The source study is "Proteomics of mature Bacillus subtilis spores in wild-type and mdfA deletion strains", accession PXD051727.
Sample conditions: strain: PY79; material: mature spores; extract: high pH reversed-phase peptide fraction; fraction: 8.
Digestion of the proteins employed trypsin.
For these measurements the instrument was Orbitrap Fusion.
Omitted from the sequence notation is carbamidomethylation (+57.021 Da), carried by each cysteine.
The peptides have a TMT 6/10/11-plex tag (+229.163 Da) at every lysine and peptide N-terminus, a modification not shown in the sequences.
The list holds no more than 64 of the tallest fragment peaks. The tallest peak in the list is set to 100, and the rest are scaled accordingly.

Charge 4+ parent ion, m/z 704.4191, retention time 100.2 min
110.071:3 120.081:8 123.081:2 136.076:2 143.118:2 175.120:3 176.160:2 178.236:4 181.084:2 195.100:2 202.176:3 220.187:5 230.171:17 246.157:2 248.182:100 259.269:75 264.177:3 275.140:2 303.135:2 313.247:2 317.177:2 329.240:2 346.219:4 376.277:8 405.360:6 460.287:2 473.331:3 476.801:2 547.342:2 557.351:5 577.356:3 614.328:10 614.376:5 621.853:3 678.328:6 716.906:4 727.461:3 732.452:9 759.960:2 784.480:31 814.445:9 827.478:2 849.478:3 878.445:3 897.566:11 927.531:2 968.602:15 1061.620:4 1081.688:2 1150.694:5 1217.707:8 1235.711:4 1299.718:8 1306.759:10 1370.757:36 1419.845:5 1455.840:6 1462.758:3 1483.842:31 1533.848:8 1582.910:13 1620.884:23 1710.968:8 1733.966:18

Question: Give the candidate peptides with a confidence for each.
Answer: VLN[+0.9840]GLGIAIISTSQGVLTDKEAR
Conf.: 90%
Alternative assignments: nothing close

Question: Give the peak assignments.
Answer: 784.480 (b6+), 1620.884 (y13+), 1733.966 (y14+), 230.171 (intact tag), 968.602 (b8+), 897.566 (b7+), 1217.707 (y9+), 1533.848 (y12+), 557.351 (b3+), 614.376 (b4+), 716.906 (y11++), 1061.620 (y7+), 175.120 (y1+), 727.461 (b5+), 329.240 (b1+), 1081.688 (b9+), 246.157 (y2+)

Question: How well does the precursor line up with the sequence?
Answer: The error is +7.3 ppm, given a calculated m/z of 704.4140.

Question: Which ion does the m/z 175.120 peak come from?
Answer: m/z 175.120: y1+, the last residue (R), charge 1+.